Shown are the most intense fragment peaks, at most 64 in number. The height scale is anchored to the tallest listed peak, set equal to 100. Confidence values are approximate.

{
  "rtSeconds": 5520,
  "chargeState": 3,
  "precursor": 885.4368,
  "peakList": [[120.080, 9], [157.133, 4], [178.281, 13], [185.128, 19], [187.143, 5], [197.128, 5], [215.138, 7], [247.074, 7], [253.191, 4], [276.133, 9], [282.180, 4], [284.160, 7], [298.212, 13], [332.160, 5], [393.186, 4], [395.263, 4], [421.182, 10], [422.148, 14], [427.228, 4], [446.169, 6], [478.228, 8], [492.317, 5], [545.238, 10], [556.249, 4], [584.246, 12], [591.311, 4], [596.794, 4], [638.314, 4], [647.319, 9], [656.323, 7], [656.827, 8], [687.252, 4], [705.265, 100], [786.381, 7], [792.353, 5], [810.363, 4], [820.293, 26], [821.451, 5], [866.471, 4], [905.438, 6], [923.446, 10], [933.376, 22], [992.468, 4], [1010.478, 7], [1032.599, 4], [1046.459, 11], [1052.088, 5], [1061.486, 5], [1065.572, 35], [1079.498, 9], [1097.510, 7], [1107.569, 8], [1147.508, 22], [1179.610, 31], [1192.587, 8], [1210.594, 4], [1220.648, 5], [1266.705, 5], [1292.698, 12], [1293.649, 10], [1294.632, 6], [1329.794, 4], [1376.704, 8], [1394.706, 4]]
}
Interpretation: LALPPPTENSSLSSITLLDPGEHYC
Match confidence: near certain, 99%
Mods: none
Formula: C117H184N28O40S
Precursor mass error: -2.2 ppm
Matched intensity: 49%
Backbone bonds with an ion: 13 of 24
Species: Homo sapiens
Neutral mass: 2653.289 Da
Stretches of unproven order: L1-A2, P6-S11, P20-E22, H23-C25
Annotated peaks:
- 157.13: a2
- 185.13: b2
- 187.14: internal-IT-CO
- 197.13: internal-IT-H2O
- 215.14: internal-IT
- 282.18: internal-ALP
- 298.21: b3
- 395.26: b4
- 421.18: internal-PGEH
- 422.15: y3
- 492.32: b5
- 584.25: internal-PGEHY
- 687.25: y6-H2O
- 705.27: y6
- 820.29: y7
- 933.38: y8
- 1046.46: y9
- 1107.57: b11
- 1147.51: y10
- 1220.65: b12
- 1376.70: b14-H2O
- 1394.71: b14

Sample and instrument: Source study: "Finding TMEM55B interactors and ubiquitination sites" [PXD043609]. Material from Homo sapiens was analysed. Conditions of this sample: strain: U2OS; material: cells; genotype: overexpression of TMEM55B-GFP; extract: GFP immunoprecipitation, gel bands. For digestion, trypsin was used. MS2 spectra: HCD, acquired on Orbitrap Fusion Lumos.